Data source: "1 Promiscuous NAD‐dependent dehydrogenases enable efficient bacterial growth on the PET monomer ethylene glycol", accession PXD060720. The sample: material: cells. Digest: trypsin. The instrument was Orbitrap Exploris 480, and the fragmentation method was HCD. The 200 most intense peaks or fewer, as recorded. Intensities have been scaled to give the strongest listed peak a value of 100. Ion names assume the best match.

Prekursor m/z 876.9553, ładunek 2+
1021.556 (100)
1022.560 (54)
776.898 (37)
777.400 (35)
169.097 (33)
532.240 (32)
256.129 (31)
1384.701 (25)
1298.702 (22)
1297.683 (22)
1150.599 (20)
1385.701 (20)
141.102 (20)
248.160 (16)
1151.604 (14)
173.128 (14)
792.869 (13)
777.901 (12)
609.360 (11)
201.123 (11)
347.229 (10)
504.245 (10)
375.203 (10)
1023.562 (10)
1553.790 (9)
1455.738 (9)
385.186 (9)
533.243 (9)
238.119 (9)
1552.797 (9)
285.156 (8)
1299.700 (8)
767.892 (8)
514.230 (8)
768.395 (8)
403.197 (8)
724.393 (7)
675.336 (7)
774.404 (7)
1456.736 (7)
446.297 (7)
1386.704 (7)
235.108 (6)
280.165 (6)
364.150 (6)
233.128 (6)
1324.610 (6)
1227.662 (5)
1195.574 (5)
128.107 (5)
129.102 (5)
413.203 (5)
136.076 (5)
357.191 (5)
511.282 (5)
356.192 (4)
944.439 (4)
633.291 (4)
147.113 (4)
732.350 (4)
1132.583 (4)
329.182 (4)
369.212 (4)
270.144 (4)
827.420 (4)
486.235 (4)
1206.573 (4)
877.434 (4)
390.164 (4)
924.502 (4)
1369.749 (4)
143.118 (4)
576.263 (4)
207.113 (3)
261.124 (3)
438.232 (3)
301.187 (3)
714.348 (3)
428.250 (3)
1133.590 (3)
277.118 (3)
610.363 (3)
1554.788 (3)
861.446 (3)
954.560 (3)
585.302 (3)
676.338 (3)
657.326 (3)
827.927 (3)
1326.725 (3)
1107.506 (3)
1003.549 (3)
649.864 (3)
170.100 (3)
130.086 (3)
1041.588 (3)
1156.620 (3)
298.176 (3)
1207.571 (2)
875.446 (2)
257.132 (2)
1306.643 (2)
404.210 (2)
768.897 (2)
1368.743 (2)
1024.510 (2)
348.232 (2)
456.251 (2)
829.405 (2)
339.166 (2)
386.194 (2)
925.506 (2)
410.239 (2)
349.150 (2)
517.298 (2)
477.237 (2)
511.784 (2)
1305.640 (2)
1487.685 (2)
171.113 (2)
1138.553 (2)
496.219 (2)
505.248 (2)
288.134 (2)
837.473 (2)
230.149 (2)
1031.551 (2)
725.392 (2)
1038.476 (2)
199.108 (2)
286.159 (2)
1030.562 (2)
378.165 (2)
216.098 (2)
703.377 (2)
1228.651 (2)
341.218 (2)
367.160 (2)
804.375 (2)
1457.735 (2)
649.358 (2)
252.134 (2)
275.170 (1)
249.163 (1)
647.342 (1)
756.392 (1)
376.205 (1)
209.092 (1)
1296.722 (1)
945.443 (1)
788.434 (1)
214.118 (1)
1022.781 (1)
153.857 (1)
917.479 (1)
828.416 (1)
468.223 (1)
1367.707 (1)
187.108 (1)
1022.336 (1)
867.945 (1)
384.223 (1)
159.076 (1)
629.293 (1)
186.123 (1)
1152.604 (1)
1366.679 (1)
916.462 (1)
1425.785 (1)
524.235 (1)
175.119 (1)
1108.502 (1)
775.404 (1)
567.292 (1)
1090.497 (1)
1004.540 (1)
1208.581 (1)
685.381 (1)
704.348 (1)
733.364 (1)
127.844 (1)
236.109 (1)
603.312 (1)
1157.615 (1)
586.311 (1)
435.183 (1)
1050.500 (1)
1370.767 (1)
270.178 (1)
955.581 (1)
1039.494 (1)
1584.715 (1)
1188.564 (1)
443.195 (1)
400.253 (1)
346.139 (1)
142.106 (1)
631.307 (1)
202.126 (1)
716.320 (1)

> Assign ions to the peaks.
1021.556	y9
1022.560	y9 isotope
776.898	y14^2
777.400	y14^2 isotope
169.097	int PA
532.240	int PASFE
256.129	int PAS
1384.701	y12
1150.599	y10
1385.701	y12 isotope
141.102	int PA-28
248.160	y2
1151.604	y10 isotope
173.128	a2
777.901	y14^2 2nd isotope
609.360	y5
201.123	b2
347.229	y3
1023.562	y9 2nd isotope
1553.790	y14 isotope
1455.738	y13
533.243	int PASFE isotope
238.119	int PAS-18
1552.797	y14
767.892	y14-18^2
768.395	y14-18^2 isotope
403.197	int PASF
724.393	y6
675.336	int PSIDYV
1456.736	y13 isotope
446.297	y4
1386.704	y12 2nd isotope
235.108	int SF
280.165	b3-18
364.150	int SFE
129.102	y1-18
413.203	int PSID
136.076	Y immonium
511.282	y9^2
147.113	y1
732.350	b7
1132.583	y10-18
369.212	b4
270.144	int TPA
827.420	y15^2
924.502	y8
576.263	int PSIDY
207.113	int SF-28
438.232	b5-18
714.348	b7-18
428.250	a5
1133.590	y10-18 isotope
277.118	int FE
610.363	y5 isotope
1554.788	y14 2nd isotope
585.302	b6-18
676.338	int PSIDYV isotope
827.927	y15^2 isotope
1003.549	y9-18
170.100	int PA isotope
130.086	y1-17
298.176	b3
257.132	int PAS isotope
768.897	y14-18^2 2nd isotope
348.232	y3 isotope
456.251	b5
829.405	b8
925.506	y8 isotope
477.237	int DYVV
511.784	y9^2 isotope
837.473	y7
230.149	y2-18
725.392	y6 isotope
199.108	int TP
378.165	int DYV
341.218	a4
1457.735	y13 2nd isotope
252.134	int TPA-18
249.163	y2 isotope
867.945	parent-18^2
159.076	int AS
629.293	int PASFEP
1152.604	y10 2nd isotope
1366.679	y12-18
567.292	y10-17^2
236.109	int SF isotope
603.312	b6
586.311	b6-18 isotope
270.178	a3
346.139	int SFE-18
142.106	int PA-28 isotope
202.126	b2 isotope

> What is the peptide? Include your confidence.
#1 VTPASFEPSIDYVVTK [almost certain, 99%]
Likely also present: GIPYEGNYSAWLEQK/2 at m/z 877.92, with b2 171.113, y2 275.170, y3 404.210, y4 517.298, y5 703.377, y7 861.446, y8 1024.510, y9 1138.553, y10 1195.574, y11 1324.610, y12 1487.685